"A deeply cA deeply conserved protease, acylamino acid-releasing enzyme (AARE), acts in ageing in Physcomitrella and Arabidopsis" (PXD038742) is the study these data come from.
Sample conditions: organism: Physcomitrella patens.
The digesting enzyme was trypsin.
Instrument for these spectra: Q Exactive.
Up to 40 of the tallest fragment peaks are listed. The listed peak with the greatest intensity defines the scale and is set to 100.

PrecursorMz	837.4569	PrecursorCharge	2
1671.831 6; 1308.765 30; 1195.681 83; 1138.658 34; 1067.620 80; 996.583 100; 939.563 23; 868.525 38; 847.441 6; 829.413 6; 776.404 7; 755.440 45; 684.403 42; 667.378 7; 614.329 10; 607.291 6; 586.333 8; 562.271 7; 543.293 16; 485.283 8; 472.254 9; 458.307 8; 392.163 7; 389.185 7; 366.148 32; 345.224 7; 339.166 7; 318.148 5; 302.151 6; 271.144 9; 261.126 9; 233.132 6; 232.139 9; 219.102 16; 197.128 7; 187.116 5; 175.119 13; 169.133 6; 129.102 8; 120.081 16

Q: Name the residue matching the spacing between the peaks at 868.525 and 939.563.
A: Subtraction gives 71.038, which matches the residue mass of alanine (A) (71.037).

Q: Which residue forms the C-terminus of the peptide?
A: Arginine, written R.

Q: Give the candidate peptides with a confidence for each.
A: FAM(ox)LGAAGAIAPEILGR (prob. 99%)

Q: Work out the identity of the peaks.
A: 996.583 (y10); 1195.681 (y13); 1067.620 (y11); 755.440 (y7); 684.403 (y6); 868.525 (y8); 1138.658 (y12); 366.148 (b3); 1308.765 (y14); 939.563 (y9); 543.293 (b6-CH4SO); 120.081 (immonium F); 175.119 (y1); 614.329 (b7-CH4SO); 472.254 (b5-CH4SO); 261.126 (int(M(ox)L)); 232.139 (y2); 458.307 (y4); 345.224 (y3); 667.378 (y6-NH3); 389.185 (int(AM(ox)LG)); 607.291 (b6); 233.132 (int(M(ox)L-CO)); 302.151 (b3-CH4SO); 318.148 (int(M(ox)LG))

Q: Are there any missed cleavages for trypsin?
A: No, none.

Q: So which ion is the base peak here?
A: The ion observed at m/z 996.583 is y10. It represents the last 10 residues (GAIAPEILGR), charge 1+.